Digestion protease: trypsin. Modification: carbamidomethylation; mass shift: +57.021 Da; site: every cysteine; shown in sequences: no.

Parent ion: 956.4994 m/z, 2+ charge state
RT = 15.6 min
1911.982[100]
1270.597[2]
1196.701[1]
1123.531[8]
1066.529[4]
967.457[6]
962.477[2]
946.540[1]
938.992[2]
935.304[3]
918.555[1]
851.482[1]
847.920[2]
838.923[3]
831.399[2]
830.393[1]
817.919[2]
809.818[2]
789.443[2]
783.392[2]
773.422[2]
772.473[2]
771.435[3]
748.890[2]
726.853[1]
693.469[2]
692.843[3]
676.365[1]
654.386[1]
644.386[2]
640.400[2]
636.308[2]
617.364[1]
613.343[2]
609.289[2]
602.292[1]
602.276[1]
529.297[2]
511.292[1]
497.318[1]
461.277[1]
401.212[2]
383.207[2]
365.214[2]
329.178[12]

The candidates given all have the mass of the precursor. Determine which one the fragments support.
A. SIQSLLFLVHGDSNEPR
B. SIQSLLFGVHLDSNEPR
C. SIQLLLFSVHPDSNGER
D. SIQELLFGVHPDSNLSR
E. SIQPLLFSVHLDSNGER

B, that is, SIQSLLFGVHLDSNEPR. b and y ions matched to peaks: 8 for A, 11 for B, 1 for C, 1 for D and 1 for E.

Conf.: 99%
Peak labels: 329.178: b3+ | 383.207: y3-H2O+ | 401.212: y3+ | 511.292: b5-H2O+ | 529.297: b5+ | 602.292: y5+ | 748.890: y13++ | 771.435: b7-H2O+ | 783.392: y14-H2O++ | 789.443: b7+ | 830.393: y7+ | 847.920: y15-NH3++ | 967.457: y8+ | 1066.529: y9+ | 1123.531: y10+ | 1270.597: y11+ | 1911.982: precursor+